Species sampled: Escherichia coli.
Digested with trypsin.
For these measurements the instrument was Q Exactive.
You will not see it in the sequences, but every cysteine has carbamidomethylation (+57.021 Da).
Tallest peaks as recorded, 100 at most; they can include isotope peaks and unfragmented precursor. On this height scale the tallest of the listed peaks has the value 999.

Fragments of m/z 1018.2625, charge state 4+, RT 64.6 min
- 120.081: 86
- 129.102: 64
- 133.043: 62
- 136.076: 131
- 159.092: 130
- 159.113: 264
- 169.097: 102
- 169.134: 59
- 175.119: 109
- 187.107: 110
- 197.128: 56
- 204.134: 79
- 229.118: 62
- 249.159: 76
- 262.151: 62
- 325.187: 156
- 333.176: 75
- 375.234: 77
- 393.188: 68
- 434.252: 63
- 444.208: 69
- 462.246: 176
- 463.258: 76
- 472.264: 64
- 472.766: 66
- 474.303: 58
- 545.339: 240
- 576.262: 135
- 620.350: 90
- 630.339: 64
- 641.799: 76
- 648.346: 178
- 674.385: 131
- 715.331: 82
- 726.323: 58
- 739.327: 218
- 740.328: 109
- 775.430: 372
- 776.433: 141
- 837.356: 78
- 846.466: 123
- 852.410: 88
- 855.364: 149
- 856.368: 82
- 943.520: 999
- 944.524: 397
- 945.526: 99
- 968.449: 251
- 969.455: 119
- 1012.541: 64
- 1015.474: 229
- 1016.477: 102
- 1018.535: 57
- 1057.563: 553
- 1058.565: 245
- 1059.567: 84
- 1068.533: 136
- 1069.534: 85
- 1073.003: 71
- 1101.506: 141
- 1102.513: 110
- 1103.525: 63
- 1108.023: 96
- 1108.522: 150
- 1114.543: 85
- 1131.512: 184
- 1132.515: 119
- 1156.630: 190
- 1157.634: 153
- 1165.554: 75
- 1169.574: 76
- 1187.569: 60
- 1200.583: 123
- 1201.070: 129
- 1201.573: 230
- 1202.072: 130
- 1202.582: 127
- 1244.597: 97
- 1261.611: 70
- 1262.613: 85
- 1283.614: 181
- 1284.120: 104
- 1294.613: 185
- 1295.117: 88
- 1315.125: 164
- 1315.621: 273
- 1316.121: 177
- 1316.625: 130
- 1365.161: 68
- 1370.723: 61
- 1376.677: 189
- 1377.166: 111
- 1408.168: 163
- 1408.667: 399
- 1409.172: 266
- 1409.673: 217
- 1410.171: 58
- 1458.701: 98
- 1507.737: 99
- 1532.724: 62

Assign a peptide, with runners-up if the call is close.
SVPVQHPM(+15.99)YIDGQFVTWRGDAWIDVVNPATEAVISR [near certain]

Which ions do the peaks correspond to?
- 120.081: imm. F
- 136.076: imm. Y
- 159.092: imm. W
- 159.113: a2
- 169.097: b2-H2O
- 169.134: int VP-CO
- 175.119: y1
- 187.107: b2
- 197.128: int VP
- 229.118: int ID
- 262.151: y2
- 325.187: int PVQ
- 375.234: y3
- 462.246: int PVQH
- 463.258: y9-H2O 2+
- 472.264: y9 2+
- 472.766: y9 2+ 13C
- 474.303: y4
- 545.339: y5
- 620.350: a6
- 630.339: b6-H2O
- 648.346: b6
- 674.385: y6
- 775.430: y7
- 776.433: y7 13C
- 846.466: y8
- 943.520: y9
- 944.524: y9 13C
- 945.526: y9 13C2
- 1057.563: y10
- 1058.565: y10 13C
- 1059.567: y10 13C2
- 1156.630: y11
- 1157.634: y11 13C
- 1165.554: b20 2+
- 1283.614: b11
- 1370.723: y13
- 1408.168: b24 2+
- 1408.667: b24 2+ 13C
- 1409.172: b24 2+ 13C2
- 1409.673: b24 2+ 13C3

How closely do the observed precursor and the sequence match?
Calculated m/z: 1018.2612; error: +1.3 ppm.